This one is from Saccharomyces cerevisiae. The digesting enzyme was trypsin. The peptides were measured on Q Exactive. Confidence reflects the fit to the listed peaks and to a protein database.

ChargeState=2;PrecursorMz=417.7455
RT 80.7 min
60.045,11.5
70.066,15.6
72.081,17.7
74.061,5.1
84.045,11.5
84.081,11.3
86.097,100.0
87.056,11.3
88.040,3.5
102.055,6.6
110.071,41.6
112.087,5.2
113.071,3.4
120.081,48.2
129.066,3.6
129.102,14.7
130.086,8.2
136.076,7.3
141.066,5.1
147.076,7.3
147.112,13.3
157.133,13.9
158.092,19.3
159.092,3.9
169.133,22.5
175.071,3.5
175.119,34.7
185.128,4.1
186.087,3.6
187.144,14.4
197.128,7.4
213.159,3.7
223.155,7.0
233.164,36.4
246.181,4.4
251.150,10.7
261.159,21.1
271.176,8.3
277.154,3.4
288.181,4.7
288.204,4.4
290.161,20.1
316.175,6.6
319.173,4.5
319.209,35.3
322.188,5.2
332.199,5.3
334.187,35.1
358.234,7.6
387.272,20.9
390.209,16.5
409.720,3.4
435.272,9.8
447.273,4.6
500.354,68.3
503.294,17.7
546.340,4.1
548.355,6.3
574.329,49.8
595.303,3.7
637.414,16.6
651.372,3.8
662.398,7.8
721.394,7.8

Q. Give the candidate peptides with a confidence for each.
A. LFALASGR
Probability correct: 0.99

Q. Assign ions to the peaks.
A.
m/z 60.045: imm(S)
m/z 86.097: imm(L/I)
m/z 112.087: imm(R-NH3)
m/z 120.081: imm(F)
m/z 158.092: y1-NH3
m/z 175.119: y1
m/z 233.164: a2
m/z 261.159: b2
m/z 319.173: y3
m/z 332.199: b3
m/z 390.209: y4
m/z 503.294: y5
m/z 574.329: y6
m/z 721.394: y7